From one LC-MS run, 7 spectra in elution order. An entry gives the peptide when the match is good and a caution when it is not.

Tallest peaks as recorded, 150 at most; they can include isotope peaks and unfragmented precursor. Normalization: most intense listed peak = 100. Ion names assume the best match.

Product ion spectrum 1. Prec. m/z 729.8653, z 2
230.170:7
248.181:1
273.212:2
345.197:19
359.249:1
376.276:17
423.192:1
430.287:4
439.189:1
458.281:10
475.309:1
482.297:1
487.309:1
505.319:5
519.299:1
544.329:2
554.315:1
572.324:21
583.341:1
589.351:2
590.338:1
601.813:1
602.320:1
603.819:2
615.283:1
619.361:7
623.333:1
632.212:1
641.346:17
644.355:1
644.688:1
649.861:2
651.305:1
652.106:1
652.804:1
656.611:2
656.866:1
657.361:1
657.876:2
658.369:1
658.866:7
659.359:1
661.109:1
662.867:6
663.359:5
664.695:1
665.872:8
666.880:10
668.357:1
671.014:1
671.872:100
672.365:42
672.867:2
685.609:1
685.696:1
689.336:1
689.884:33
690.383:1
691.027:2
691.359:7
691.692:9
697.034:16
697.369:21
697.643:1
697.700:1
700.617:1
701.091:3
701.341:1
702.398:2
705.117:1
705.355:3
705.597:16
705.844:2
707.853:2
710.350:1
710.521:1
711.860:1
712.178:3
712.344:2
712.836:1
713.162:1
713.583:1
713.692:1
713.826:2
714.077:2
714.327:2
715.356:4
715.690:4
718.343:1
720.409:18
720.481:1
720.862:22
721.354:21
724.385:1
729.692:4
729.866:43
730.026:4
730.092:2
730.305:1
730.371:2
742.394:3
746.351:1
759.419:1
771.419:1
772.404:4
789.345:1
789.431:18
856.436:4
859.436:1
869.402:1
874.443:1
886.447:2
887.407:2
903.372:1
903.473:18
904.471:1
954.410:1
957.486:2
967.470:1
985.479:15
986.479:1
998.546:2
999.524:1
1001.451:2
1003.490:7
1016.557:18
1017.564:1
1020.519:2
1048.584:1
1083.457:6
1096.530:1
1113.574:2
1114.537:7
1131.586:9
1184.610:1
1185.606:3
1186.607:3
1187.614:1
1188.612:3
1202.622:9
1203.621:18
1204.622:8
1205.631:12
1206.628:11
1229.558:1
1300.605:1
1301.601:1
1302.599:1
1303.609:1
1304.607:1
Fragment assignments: precursor++ = 729.866, precursor-H2O++ = 720.862, precursor-NH3++ = 721.354, b(3) = 572.324, b(1) = 345.197, y(7)-H3PO4 = 1016.557, y(4) = 720.409, y(6)-H3PO4 = 903.473, y(5)-H3PO4 = 789.431, y(1) = 376.276, b(4)-H3PO4 = 641.346, b(7)-H3PO4 = 985.479, b(2) = 458.281, y(7) = 1114.537, cleaved tag = 230.170, y(3) = 619.361, b(7) = 1083.457, y(2) = 505.319, a(2) = 430.287, b(6)-H3PO4 = 856.436, b(5)-H3PO4 = 742.394, y(4)-H2O = 702.398, y(5) = 887.407, a(3) = 544.329, y(6) = 1001.451, y(2)-H2O = 487.309, b(6) = 954.410, y(6)-H3PO4 iso1 = 904.471, b(7)-H3PO4 iso1 = 986.479, y(7)-H3PO4 iso1 = 1017.564, b(3)-H2O = 554.315, y(7)-H2O = 1096.530, y(5)-H2O = 869.402, y(1)-NH3 = 359.249
Assignment: [TMT6plex]-DLNS[Phospho]TNEK[TMT6plex]
Reliability: 80%
Other candidates: [TMT6plex]-DLNST[Phospho]NEK[TMT6plex] (prob. 15%)

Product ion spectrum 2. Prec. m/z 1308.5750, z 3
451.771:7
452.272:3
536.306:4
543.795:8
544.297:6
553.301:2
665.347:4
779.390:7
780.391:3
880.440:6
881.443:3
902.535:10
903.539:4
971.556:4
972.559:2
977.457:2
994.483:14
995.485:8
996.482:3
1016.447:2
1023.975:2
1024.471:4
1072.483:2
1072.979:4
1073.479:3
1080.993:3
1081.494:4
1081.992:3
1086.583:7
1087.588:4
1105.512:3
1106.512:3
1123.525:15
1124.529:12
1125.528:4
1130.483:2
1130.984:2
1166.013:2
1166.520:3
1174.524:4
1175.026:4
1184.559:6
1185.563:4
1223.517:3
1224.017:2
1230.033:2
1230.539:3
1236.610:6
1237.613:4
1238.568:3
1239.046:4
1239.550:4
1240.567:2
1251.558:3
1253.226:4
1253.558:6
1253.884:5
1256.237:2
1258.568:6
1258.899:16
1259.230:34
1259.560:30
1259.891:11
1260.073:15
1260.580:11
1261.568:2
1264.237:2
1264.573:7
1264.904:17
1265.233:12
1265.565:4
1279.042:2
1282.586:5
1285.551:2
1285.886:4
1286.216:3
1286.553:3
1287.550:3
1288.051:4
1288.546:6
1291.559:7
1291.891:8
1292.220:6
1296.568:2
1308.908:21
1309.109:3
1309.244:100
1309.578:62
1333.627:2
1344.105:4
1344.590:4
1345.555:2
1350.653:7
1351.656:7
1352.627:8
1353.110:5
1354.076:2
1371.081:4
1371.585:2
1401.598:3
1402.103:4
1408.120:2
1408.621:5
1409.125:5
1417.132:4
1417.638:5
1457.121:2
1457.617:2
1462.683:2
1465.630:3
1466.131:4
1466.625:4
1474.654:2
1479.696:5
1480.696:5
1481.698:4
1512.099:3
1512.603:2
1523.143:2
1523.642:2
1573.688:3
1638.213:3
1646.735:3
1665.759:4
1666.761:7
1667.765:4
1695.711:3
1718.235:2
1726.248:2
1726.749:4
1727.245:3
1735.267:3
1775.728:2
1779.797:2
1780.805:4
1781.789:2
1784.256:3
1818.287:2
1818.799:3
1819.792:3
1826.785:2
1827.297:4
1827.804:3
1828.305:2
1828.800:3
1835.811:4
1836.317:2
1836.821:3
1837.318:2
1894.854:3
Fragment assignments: y(7) = 1123.525, y(6) = 994.483, y(7) iso1 = 1124.529, b(4) = 902.535, y(6) iso1 = 995.485, b(6)-H3PO4++ = 543.795, y(12) iso1 = 1666.761, y(9) iso1 = 1351.656, b(6)-H3PO4 = 1086.583, b(4)++ = 451.771, y(4) = 779.390, y(9) = 1350.653, y(5) = 880.440, b(6) = 1184.559, b(6)-H3PO4++ iso1 = 544.297, y(8) = 1236.610, y(10) = 1479.696, y(10) iso1 = 1480.696, y(7) iso2 = 1125.528, b(4) iso1 = 903.539, b(22)++ iso2 = 1466.625, y(12) = 1665.759, b(6) iso1 = 1185.563, y(2) = 536.306, b(16)-H3PO4++ iso1 = 1081.494, y(8) iso1 = 1237.613, b(22)++ iso1 = 1466.131, y(3) = 665.347, b(6)-H3PO4 iso1 = 1087.588, b(5)-H3PO4 = 971.556, b(15)-H3PO4++ iso1 = 1024.471, y(12) iso2 = 1667.765, y(13) iso1 = 1780.805, y(10) iso2 = 1481.698, y(7)-H2O iso1 = 1106.512, y(5) iso1 = 881.443, b(16)-H3PO4++ iso2 = 1081.992, b(22)++ = 1465.630, b(4)++ iso1 = 452.272, y(4) iso1 = 780.391, y(7)-H2O = 1105.512, y(6) iso2 = 996.482, b(16)-H3PO4++ = 1080.993, y(6)-NH3 = 977.457, b(15)-H3PO4++ = 1023.975, y(13) = 1779.797, b(5)-H3PO4 iso1 = 972.559, y(9)-NH3 = 1333.627, b(7)-NH3 = 1296.568
Assignment: [TMT6plex]-EAK[TMT6plex]DS[Phospho]DENNNSSSNNNGEENIENTNEC[Carbamidomethyl]K[TMT6plex]
Reliability: 50%
Other candidates: [TMT6plex]-EAK[TMT6plex]DSDENNNS[Phospho]SSNNNGEENIENTNEC[Carbamidomethyl]K[TMT6plex] (prob. 15%); [TMT6plex]-EAK[TMT6plex]DSDENNNSS[Phospho]SNNNGEENIENTNEC[Carbamidomethyl]K[TMT6plex] (prob. 15%); [TMT6plex]-EAK[TMT6plex]DSDENNNSSS[Phospho]NNNGEENIENTNEC[Carbamidomethyl]K[TMT6plex] (prob. 10%)

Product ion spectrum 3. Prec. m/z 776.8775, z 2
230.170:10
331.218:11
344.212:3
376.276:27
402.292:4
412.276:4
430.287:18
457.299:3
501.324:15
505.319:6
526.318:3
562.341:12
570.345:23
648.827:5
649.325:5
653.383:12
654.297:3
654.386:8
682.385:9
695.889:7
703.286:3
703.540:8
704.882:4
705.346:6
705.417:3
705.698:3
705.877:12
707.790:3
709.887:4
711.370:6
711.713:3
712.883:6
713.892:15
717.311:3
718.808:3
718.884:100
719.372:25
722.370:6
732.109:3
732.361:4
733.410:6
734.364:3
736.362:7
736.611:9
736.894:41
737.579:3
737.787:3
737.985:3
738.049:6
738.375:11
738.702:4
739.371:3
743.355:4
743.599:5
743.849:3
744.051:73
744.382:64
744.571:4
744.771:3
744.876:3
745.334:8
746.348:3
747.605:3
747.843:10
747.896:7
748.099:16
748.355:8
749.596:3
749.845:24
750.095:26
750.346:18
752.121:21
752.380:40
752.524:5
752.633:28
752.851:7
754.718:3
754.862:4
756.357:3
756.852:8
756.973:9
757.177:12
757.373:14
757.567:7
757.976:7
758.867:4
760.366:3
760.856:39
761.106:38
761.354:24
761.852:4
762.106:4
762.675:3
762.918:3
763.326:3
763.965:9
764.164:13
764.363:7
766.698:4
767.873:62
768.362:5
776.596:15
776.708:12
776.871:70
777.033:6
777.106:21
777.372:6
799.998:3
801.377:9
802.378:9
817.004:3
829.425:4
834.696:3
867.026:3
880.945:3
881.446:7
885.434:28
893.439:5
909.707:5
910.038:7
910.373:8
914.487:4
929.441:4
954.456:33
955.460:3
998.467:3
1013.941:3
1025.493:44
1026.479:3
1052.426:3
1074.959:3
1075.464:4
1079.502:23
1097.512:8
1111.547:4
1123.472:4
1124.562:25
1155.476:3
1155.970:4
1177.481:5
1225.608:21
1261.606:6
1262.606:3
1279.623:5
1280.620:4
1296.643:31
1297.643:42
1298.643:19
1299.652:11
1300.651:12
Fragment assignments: precursor-H2O++ = 767.873, y(7)-H3PO4 = 1025.493, y(6)-H3PO4 = 954.456, y(5) = 885.434, y(1) = 376.276, y(8)-H3PO4 = 1124.562, b(8)-H3PO4 = 1079.502, b(4)-H3PO4 = 570.345, b(2) = 430.287, b(3) = 501.324, y(3) = 562.341, b(1) = 331.218, cleaved tag = 230.170, y(4)-NH3 = 705.346, b(5)-H3PO4 = 733.410, y(2) = 505.319, y(4) = 722.370, precursor-NH3++ = 768.362, b(6)-H3PO4 = 893.439, b(8) = 1177.481, a(2) = 402.292, b(2)-H2O = 412.276, y(7) = 1123.472, y(6)-H3PO4 iso1 = 955.460, y(6) = 1052.426
Assignment: [TMT6plex]-TVAS[Phospho]YC[Carbamidomethyl]GEK[TMT6plex]
Reliability: 99%
Mods: a TMT 6/10/11-plex tag on the N-terminus, phosphorylation on S4, carbamidomethylation on C6 and a TMT 6/10/11-plex tag on K9
Molecular formula: C58[13C]8H108N13[15N]2O23PS
Precursor mass error: -0.4 ppm
Bond coverage: 8 of 8
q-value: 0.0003

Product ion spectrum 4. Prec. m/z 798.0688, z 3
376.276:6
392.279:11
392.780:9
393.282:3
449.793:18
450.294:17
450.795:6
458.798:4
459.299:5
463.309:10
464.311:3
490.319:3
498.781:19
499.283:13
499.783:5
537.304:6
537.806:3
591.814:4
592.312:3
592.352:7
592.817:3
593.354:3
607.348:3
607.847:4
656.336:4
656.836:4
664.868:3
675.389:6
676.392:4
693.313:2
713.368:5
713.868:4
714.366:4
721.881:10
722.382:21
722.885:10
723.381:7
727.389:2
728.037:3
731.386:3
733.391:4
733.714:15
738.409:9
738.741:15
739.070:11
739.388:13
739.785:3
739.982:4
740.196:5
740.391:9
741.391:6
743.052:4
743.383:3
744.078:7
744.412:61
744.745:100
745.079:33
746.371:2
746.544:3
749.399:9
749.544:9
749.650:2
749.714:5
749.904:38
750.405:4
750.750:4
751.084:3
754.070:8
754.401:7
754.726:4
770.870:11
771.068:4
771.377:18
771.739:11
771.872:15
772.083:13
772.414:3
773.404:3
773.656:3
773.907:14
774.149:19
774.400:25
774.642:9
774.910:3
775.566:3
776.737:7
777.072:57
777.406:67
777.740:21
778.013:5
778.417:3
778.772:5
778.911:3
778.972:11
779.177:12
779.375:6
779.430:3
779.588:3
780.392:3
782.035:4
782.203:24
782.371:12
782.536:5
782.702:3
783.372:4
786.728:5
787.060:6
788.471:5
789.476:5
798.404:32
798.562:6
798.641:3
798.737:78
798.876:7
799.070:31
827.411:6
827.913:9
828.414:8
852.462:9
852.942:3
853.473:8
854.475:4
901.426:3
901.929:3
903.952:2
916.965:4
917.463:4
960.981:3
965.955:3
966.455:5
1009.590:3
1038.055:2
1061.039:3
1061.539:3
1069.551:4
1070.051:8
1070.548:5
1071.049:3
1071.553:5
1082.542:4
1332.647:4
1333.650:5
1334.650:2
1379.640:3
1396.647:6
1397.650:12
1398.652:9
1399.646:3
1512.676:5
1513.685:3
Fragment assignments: b(4)++ = 498.781, b(9)++ iso1 = 771.377, b(4)-H3PO4++ = 449.793, b(4)-H3PO4++ iso1 = 450.294, b(9)++ iso2 = 771.872, b(4)++ iso1 = 499.283, y(4) = 739.388, b(3)-H3PO4++ = 392.279, b(9)++ = 770.870, y(2) = 463.309, b(9)-H3PO4++ = 721.881, b(3)-H3PO4++ iso1 = 392.780, b(10)++ iso1 = 827.913, b(10)++ iso2 = 828.414, y(3) = 592.352, precursor-CH4SO+++ = 776.737, y(1) = 376.276, y(10) = 1396.647, y(4)-CH4SO = 675.389, b(10)++ = 827.411, b(4)-H3PO4++ iso2 = 450.795, y(5)-CH4SO = 788.471, b(4)++ iso2 = 499.783, y(5)-CH4SO iso1 = 789.476, y(10)-CH4SO iso1 = 1333.650, b(6)++ = 591.814, b(7)++ iso1 = 656.836, b(7)++ = 656.336, y(4)-CH4SO iso1 = 676.392, b(7)-H3PO4++ iso1 = 607.847, y(10)-CH4SO = 1332.647, y(3) iso1 = 593.354, b(6)++ iso1 = 592.312, b(6)++ iso2 = 592.817, y(2) iso1 = 464.311, b(3)-H3PO4++ iso2 = 393.282, b(7)-H3PO4++ = 607.348, y(10)-CH4SO iso2 = 1334.650
Assignment: [TMT6plex]-IK[TMT6plex]T[Phospho]DGEENDIM[Oxidation]ESK[TMT6plex]
Reliability: 99%
Mods: a TMT 6/10/11-plex tag on the N-terminus, a TMT 6/10/11-plex tag on K2, phosphorylation on T3, oxidation on M11 and a TMT 6/10/11-plex tag on K14
Molecular formula: C89[13C]12H170N20[15N]3O38PS
Precursor mass error: -0.1 ppm
Bond coverage: 8 of 13
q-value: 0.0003

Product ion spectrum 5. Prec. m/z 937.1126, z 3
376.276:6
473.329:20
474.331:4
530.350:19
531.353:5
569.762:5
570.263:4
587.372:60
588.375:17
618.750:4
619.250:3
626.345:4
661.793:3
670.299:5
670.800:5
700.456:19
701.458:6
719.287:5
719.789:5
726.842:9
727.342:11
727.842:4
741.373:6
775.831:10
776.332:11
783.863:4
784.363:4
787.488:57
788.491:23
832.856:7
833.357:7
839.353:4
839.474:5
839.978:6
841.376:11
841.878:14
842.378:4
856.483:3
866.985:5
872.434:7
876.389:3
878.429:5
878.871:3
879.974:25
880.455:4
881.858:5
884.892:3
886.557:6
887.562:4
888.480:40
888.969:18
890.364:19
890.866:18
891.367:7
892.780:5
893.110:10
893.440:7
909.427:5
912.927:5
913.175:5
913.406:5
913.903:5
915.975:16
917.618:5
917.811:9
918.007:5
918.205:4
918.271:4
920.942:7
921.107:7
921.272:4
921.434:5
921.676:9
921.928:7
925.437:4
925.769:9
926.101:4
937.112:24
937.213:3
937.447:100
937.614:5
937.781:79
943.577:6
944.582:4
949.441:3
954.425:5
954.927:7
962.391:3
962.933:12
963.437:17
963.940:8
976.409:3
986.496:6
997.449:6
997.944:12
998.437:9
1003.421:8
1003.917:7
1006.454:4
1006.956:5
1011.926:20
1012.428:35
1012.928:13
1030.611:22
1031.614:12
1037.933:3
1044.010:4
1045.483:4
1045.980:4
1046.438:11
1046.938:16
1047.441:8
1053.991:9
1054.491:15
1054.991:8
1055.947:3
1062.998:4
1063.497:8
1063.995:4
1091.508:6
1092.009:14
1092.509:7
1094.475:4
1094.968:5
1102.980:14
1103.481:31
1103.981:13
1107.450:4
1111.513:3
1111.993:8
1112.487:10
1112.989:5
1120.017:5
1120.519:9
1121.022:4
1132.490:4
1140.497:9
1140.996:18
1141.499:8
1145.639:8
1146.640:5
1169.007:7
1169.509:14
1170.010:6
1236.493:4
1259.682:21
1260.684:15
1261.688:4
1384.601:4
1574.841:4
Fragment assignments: y(4) = 587.372, y(6) = 787.488, b(16)++ iso1 = 1012.428, b(18)-NH3++ = 1103.481, precursor+++ = 937.112, y(6) iso1 = 788.491, y(9) = 1030.611, y(11) = 1259.682, b(16)++ = 1011.926, y(2) = 473.329, b(13)++ = 890.364, y(5) = 700.456, y(3) = 530.350, b(13)++ iso1 = 890.866, b(19)++ iso1 = 1140.996, b(16)-H3PO4++ iso1 = 963.437, y(4) iso1 = 588.375, b(17)-NH3++ = 1046.938, y(11) iso1 = 1260.684, b(20)++ iso1 = 1169.509, b(19)-H3PO4++ iso1 = 1092.009, b(13)-H3PO4++ iso1 = 841.878, b(18)-H2O++ = 1102.980, b(18)-NH3++ iso1 = 1103.981, b(16)++ iso2 = 1012.928, b(16)-H3PO4++ = 962.933, y(9) iso1 = 1031.614, b(13)-H3PO4++ = 841.376, b(17)-H2O++ = 1046.438, b(11)-H3PO4++ iso1 = 727.342, b(11)++ iso1 = 776.332, b(11)++ = 775.831, b(18)++ iso1 = 1112.487, b(20)-H3PO4++ iso1 = 1120.519, b(11)-H3PO4++ = 726.842, b(19)++ = 1140.497, b(17)-NH3++ iso1 = 1047.441, y(10) = 1145.639, b(16)-H3PO4++ iso2 = 963.940, b(18)++ = 1111.993, b(16)-NH3++ = 1003.421, b(19)++ iso2 = 1141.499, b(18)-H3PO4++ iso1 = 1063.497, b(12)++ iso1 = 833.357, b(16)-NH3++ iso1 = 1003.917, b(13)++ iso2 = 891.367, b(20)++ = 1169.007, b(19)-H3PO4++ iso2 = 1092.509, b(12)++ = 832.856, b(20)++ iso2 = 1170.010, y(8) = 943.577, y(7) = 886.557, y(1) = 376.276, y(5) iso1 = 701.458, b(5)-H3PO4 = 741.373, b(19)-H3PO4++ = 1091.508, b(10)-H3PO4++ = 670.299, b(10)++ = 719.287, b(10)-H3PO4++ iso1 = 670.800, b(15)-H3PO4++ iso1 = 913.903, y(3) iso1 = 531.353, b(6)-H3PO4 = 878.429, y(10) iso1 = 1146.640, b(15)-H3PO4++ = 913.406, b(13)-NH3++ = 881.858, b(8)-H3PO4++ = 569.762, b(10)++ iso1 = 719.789, b(20)-H3PO4++ = 1120.017, b(18)++ iso2 = 1112.989, b(17)-H3PO4++ iso1 = 1006.956, y(8) iso1 = 944.582, b(8) = 1236.493, b(12)-H3PO4++ iso1 = 784.363, b(8)++ = 618.750, b(20)-H3PO4++ iso2 = 1121.022, y(2) iso1 = 474.331, b(18)-H3PO4++ = 1062.998, y(7) iso1 = 887.562, b(13)-H3PO4++ iso2 = 842.378, b(4)-H3PO4 = 626.345, b(12)-H3PO4++ = 783.863, b(17)-H3PO4++ = 1006.454, b(8)-H3PO4++ iso1 = 570.263, b(7) = 1107.450, y(11) iso2 = 1261.688, b(11)-H3PO4++ iso2 = 727.842, b(18)-H3PO4++ iso2 = 1063.995, b(5) = 839.353, b(6) = 976.409, b(8)++ iso1 = 619.250, b(14)-H3PO4++ = 884.892, b(15)++ = 962.391
Assignment: [TMT6plex]-NVNS[Phospho]DHMESNINDSGVSLGGPK[TMT6plex]
Reliability: 99%
Mods: a TMT 6/10/11-plex tag on the N-terminus, phosphorylation on S4 and a TMT 6/10/11-plex tag on K22
Molecular formula: C107[13C]8H188N31[15N]2O44PS
Precursor mass error: +0.2 ppm
Bond coverage: 16 of 21
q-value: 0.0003

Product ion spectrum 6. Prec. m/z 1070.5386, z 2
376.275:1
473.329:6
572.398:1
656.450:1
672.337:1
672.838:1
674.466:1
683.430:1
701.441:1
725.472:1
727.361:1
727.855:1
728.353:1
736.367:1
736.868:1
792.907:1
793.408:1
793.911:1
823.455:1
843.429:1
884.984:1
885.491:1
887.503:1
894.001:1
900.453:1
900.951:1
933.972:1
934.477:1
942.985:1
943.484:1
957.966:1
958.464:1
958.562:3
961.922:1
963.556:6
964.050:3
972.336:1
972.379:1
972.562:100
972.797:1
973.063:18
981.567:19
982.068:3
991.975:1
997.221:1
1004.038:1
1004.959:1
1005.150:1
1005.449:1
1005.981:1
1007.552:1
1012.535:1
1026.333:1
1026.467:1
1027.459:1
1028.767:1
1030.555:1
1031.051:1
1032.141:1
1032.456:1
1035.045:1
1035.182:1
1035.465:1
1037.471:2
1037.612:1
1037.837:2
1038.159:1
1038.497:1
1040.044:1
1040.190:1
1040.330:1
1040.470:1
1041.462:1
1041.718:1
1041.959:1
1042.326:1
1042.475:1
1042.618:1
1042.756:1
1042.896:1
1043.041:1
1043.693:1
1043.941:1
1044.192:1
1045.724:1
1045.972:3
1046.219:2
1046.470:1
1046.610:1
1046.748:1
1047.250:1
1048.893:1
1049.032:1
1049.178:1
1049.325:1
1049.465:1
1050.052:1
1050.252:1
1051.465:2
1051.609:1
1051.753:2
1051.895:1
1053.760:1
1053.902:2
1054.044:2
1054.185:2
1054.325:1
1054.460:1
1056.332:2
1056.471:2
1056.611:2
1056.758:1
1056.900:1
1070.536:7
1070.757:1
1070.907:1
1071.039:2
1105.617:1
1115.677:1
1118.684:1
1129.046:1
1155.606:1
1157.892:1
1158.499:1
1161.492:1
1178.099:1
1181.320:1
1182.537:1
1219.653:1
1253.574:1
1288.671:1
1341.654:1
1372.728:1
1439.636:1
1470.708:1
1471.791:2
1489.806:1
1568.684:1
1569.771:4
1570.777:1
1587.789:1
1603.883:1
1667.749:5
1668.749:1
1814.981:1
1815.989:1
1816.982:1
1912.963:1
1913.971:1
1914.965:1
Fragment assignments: precursor++ = 1070.536, y(2) = 473.329, b(10) = 1667.749, b(10)-H3PO4 = 1569.771, precursor++ iso1 = 1071.039, y(6) = 887.503, y(9) = 1219.653, y(3) = 572.398, b(9) = 1568.684, b(9)-H3PO4 = 1470.708, y(4) = 701.441, b(6) = 1253.574, b(10) iso1 = 1668.749, b(2)-H3PO4 = 656.450, b(10)-H3PO4 iso1 = 1570.777, y(1) = 376.275, b(6)-H3PO4 = 1155.606, y(10)-H3PO4 = 1288.671, b(3)-H3PO4 = 823.455, b(5) = 1182.537, y(4)-H2O = 683.430, b(8)-H3PO4 = 1341.654, b(4) = 1035.465, b(8) = 1439.636, y(8) = 1105.617
Assignment: [TMT6plex]-S[Phospho]K[TMT6plex]S[Phospho]NFAGEEVPK[TMT6plex]
Reliability: 90%
Mods: a TMT 6/10/11-plex tag on the N-terminus, phosphorylation on S1, a TMT 6/10/11-plex tag on K2, phosphorylation on S3 and a TMT 6/10/11-plex tag on K12
Molecular formula: C80[13C]12H151N18[15N]3O32P2
Precursor mass error: +0.2 ppm
Bond coverage: 8 of 11
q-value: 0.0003

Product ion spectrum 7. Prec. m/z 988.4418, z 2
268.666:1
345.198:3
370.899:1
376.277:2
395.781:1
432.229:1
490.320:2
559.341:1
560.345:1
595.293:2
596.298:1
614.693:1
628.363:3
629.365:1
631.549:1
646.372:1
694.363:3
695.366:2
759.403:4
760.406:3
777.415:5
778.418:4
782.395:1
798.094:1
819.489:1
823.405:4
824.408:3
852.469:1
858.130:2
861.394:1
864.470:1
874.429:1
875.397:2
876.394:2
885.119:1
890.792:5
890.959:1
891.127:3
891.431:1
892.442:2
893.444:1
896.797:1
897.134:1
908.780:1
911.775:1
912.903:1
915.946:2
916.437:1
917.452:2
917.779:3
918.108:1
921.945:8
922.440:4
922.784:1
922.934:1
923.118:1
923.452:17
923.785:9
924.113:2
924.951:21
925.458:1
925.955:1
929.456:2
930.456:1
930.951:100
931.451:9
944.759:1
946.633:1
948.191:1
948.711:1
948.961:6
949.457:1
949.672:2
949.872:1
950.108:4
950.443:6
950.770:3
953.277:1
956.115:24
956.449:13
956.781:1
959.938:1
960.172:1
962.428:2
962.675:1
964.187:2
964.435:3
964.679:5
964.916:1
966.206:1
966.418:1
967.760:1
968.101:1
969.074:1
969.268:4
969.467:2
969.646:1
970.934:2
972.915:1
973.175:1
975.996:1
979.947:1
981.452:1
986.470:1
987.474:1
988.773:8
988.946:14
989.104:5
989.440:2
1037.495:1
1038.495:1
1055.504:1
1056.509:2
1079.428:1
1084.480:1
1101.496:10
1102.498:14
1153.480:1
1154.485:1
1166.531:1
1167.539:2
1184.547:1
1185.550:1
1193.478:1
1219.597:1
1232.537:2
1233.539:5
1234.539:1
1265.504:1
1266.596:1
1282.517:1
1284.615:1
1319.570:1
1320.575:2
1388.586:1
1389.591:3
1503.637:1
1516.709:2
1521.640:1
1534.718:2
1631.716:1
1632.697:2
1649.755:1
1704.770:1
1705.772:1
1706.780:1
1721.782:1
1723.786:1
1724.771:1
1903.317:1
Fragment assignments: b(7) = 1101.496, y(5)-H3PO4 = 777.415, b(5) = 823.405, y(5)-H3PO4 iso1 = 778.418, b(5) iso1 = 824.408, b(4) = 694.363, b(1) = 345.198, y(5) = 875.397, b(3) = 595.293, y(6)-H3PO4 = 892.442, y(5) iso1 = 876.394, b(8) = 1232.537, y(1) = 376.277, y(7)-H3PO4 iso1 = 1056.509, b(9) iso1 = 1320.575, b(4) iso1 = 695.366, y(2) = 490.320, y(7)-H3PO4 = 1055.504, y(8)-H3PO4 = 1184.547, y(8)-H3PO4 iso1 = 1185.550, y(6)-H3PO4 iso1 = 893.444, y(4)-H3PO4 = 646.372, b(3) iso1 = 596.298, b(9) = 1319.570, y(3)-H3PO4 = 559.341, y(7) = 1153.480, y(8)-NH3 = 1265.504, b(2) = 432.229, y(7) iso1 = 1154.485, b(10)-H3PO4 = 1388.586, y(3)-H3PO4 iso1 = 560.345, y(8) = 1282.517, b(6) = 986.470
Assignment: [TMT6plex]-DSYVEYDMSS[Phospho]NK[TMT6plex]
Reliability: 90%
Mods: a TMT 6/10/11-plex tag on the N-terminus, phosphorylation on S10 and a TMT 6/10/11-plex tag on K12
Molecular formula: C76[13C]8H129N16[15N]2O32PS
Precursor mass error: +0.1 ppm
Bond coverage: 11 of 11
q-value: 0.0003

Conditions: The sample derives from Plasmodium falciparum 3D7. Recorded for this sample: strain: 3D7 DiCre PP7-HA:loxP; material: schizonts (saponin-lysed parasite pellet); medium: RPMI 1640 with Albumax II in human erythrocytes; extract: SMOAC phosphopeptide enrichment, basic reversed-phase fractionation; tmt channels: vehicle (DMSO) vs rapamycin-induced PP7 disruption, 5 each; fraction: fraction 4. Protease for the digest: trypsin. Instrument = Orbitrap Eclipse; fragmentation = CID.